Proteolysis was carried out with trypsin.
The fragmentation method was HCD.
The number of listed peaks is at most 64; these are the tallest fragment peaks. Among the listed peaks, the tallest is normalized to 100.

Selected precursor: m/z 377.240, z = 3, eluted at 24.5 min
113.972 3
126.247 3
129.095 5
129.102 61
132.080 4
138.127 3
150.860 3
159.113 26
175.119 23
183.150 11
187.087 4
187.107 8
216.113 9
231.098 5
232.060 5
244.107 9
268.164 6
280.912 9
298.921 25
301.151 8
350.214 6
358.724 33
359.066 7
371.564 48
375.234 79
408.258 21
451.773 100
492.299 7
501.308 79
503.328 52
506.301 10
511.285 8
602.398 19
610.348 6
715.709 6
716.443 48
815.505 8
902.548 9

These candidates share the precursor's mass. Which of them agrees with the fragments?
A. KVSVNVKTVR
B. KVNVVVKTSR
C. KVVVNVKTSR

Result: A, KVSVNVKTVR.

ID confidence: very high, 99%
Annotated peaks: 159.113 -> internal VS-CO, 175.119 -> y(1), 187.107 -> internal VS, 301.151 -> internal SVN, 350.214 -> y(6)-NH3(2+), 358.724 -> y(6)(2+), 371.564 -> prec-NH3(3+), 375.234 -> y(3), 408.258 -> y(7)(2+), 451.773 -> y(8)(2+), 492.299 -> y(9)-H2O(2+), 501.308 -> y(9)(2+), 503.328 -> y(4), 511.285 -> b(5)-NH3, 602.398 -> y(5), 610.348 -> b(6)-NH3, 716.443 -> y(6), 815.505 -> y(7), 902.548 -> y(8)